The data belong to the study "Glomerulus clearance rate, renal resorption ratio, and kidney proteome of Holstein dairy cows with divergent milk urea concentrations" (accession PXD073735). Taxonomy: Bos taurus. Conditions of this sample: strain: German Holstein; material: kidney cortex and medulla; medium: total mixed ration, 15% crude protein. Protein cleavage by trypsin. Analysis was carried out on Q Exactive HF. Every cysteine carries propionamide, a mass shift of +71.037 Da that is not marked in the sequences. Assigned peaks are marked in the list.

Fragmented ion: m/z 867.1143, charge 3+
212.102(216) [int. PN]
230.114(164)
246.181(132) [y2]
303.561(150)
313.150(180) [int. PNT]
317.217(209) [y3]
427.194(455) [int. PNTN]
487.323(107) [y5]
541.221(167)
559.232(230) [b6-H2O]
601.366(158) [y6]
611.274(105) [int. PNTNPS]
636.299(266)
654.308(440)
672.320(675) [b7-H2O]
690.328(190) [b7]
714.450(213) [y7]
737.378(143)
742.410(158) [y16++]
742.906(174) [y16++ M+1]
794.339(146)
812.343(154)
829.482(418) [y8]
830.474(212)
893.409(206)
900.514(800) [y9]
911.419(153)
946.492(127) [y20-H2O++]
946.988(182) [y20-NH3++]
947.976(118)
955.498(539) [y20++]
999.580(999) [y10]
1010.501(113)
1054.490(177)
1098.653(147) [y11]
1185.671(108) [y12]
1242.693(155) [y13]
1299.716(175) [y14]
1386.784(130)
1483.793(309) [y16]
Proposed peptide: GTSTETIPNTNPSGGSVVADLNGLAVK (confidence 0.99)
Modified residues: none
Chemical formula: C109H183N31O42
Theoretical neutral mass: 2598.3137 Da
Share of listed intensity explained: 72%
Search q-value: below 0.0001
Observed mass: 2598.321 Da
Residues the ladder does not order: G1-I7, P8-N11, P12-S13, G23-L24, V26-K27